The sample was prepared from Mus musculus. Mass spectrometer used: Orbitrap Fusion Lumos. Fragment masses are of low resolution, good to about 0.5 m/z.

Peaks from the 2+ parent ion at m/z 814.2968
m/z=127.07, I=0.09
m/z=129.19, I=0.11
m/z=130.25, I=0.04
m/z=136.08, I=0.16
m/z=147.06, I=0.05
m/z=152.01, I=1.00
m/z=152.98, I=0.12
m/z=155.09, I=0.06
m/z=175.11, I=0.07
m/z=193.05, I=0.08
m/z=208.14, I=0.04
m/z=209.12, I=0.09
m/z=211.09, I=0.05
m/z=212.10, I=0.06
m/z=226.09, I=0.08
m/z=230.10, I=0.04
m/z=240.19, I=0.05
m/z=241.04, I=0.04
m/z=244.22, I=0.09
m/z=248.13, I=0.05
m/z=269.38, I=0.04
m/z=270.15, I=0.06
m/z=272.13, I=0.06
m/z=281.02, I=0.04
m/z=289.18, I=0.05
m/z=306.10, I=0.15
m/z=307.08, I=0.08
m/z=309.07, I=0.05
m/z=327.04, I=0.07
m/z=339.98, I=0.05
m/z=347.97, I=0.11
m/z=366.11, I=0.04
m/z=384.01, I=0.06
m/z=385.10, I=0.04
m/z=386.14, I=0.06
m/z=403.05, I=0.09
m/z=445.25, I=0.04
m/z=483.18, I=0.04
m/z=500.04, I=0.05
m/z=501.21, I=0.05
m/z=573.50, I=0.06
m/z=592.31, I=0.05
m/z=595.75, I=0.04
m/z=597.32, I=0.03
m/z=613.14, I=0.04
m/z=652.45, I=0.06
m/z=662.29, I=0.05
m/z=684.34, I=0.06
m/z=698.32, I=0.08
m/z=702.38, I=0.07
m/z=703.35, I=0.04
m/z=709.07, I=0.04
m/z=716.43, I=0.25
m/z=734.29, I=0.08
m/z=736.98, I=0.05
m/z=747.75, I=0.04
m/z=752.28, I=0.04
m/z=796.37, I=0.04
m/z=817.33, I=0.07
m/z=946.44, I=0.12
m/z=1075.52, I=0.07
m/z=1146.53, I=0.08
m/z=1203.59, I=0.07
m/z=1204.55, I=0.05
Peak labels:
mz,ion
127.07,a2+
155.09,b2+
175.11,y1+
212.10,b3+
272.13,y3-NH3+
289.18,y3+
309.07,b4-H2O+
327.04,b4+
366.11,b5-H2O+
384.01,b5+
702.38,y7-H3PO4+
703.35,y7-H3PO4+ isotope
817.33,y8-H3PO4+
946.44,y9-H3PO4+
1075.52,y10-H3PO4+
1146.53,y11-H3PO4+
1203.59,y12-H3PO4+
1204.55,y12-H3PO4+ isotope
First choice: GPGDGAEEDES(+79.97)NTGGR (confidence 0.60); or GPGDGAEEDESNT(+79.97)GGR (confidence 0.40)
Organism: Mus musculus
Neutral mass: 1626.579 Da